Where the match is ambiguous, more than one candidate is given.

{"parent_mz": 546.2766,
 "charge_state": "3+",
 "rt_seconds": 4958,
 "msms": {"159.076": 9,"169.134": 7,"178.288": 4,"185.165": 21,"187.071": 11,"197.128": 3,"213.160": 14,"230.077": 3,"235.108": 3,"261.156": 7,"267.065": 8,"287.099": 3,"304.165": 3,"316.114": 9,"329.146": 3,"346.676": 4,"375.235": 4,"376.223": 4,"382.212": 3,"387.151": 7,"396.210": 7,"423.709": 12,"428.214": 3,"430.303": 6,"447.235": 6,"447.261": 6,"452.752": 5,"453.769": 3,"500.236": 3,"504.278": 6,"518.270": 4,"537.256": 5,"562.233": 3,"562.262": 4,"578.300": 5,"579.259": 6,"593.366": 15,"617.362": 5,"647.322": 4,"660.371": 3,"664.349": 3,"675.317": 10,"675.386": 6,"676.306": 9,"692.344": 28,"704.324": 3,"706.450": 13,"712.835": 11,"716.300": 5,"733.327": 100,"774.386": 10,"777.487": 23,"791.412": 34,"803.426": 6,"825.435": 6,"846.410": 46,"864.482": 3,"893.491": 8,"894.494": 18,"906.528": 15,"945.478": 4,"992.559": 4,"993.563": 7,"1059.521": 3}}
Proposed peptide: VLYAMNVLGNDWNK 99%
Theoretical neutral mass: 1635.8079 Da
Share of listed intensity explained: 58%
Bonds covered: 11 of 13
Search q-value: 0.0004
Organism: Escherichia coli
Precursor neutral mass: 1635.808 Da
Order not shown by the fragments: V1-L2, N13-K14
Annotated peaks:
261.156	y2
447.235	y3
562.262	y4
676.306	y5
733.327	y6
846.410	y7
423.709	y7++
945.478	y8
1059.521	y9
712.835	y12++
213.160	b2
376.223	b3
447.261	b4
578.300	b5
692.344	b6
791.412	b7
716.300	y6-NH3
704.324	y12-NH3++
675.317	b6-NH3
774.386	b7-NH3
185.165	a2
664.349	a6
230.077	int(ND)
235.108	int(YA)
287.099	int(GND)

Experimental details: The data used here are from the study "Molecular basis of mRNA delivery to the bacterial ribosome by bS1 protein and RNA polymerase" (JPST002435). The biological material was derived from Escherichia coli. The sample: fraction: peptide SEC fraction 11. Proteolysis was carried out with trypsin. The experiment used Orbitrap Fusion Lumos as its mass spectrometer.